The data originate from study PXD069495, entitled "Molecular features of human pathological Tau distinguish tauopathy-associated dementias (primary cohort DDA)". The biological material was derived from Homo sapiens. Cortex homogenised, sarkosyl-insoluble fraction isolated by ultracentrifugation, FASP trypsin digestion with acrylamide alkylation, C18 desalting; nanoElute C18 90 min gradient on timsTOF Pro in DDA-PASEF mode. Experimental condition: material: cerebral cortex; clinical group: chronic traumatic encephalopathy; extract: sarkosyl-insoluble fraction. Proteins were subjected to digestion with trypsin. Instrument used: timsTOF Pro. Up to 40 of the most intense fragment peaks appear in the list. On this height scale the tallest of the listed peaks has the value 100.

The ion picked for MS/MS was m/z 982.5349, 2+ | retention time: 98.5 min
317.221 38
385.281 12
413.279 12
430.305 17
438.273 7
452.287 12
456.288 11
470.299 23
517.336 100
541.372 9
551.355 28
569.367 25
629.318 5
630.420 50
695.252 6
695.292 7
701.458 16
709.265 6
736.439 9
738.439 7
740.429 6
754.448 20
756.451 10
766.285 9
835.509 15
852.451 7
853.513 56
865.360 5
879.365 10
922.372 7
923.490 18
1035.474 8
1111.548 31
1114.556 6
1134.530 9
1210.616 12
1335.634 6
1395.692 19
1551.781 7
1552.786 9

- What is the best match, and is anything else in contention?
  ITVVGVGQVGMAC[Trioxidation]AISILGK, probability 0.90

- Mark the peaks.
  517.336	y5
853.513	b9
630.420	y6
317.221	y3
1111.548	y11
551.355	b6-H2O
569.367	b6
470.299	b5
754.448	b8
1395.692	y14
923.490	y9
430.305	y4
701.458	y7
835.509	b9-H2O
452.287	b5-H2O
413.279	b4
1210.616	y12
385.281	a4
736.439	b8-H2O
1552.786	y16 M+1
541.372	a6
852.451	y8
1551.781	y16

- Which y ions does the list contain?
  y3, y4, y5, y6, y7, y8, y9, y11, y12, y14 and y16.

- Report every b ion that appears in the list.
  b4, b5, b6, b8 and b9.